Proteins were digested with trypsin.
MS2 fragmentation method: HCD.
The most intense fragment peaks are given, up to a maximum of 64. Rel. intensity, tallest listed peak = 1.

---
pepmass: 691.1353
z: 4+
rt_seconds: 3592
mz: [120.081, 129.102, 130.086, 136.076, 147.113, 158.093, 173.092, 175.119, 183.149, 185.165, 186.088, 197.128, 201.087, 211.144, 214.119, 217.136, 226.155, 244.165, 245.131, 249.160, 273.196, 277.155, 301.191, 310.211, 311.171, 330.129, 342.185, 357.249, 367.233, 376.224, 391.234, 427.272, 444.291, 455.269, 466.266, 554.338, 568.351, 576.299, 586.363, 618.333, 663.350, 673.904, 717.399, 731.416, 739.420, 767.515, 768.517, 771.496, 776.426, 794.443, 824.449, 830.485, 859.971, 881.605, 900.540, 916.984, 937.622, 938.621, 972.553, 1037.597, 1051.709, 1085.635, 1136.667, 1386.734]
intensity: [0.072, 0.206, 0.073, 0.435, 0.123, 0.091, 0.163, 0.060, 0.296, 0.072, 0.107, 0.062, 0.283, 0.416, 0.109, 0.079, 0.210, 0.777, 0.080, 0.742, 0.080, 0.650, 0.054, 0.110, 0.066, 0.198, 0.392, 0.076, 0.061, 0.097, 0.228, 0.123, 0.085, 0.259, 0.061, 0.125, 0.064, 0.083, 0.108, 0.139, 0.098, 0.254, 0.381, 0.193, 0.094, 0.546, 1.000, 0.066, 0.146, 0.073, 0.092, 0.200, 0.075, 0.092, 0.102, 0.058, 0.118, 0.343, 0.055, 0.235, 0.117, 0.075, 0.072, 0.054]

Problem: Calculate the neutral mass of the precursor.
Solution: Mass (neutral) 2760.512 Da, computed as (m/z − 1.00728) × 4.

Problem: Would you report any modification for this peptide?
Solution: None.

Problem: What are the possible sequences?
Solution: IYVPLMLVNAADDPLVHESLLTIPK (prob. 99%)

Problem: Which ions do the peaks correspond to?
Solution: 129.102 y1-H2O; 130.086 y1-NH3; 136.076 imm(Y); 147.113 y1; 158.093 internal NA-CO; 183.149 internal PL-CO; 186.088 internal NA; 197.128 internal VP; 211.144 internal PL; 214.119 internal VN; 217.136 internal LM-CO; 226.155 y2-H2O; 244.165 y2; 245.131 internal LM; 249.160 a2; 277.155 b2; 310.211 internal VPL; 342.185 internal PLM; 357.249 y3; 376.224 b3; 455.269 b4-H2O; 554.338 internal PLMLV; 568.351 b5-H2O; 586.363 b5; 663.350 internal PLVHES; 673.904 y12 2+; 717.399 b6; 731.416 y13 2+; 771.496 y7; 824.449 y15 2+; 830.485 b7; 859.971 y16 2+; 900.540 y8; 916.984 y17 2+; 1037.597 y9; 1136.667 y10

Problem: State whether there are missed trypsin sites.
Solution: None were missed.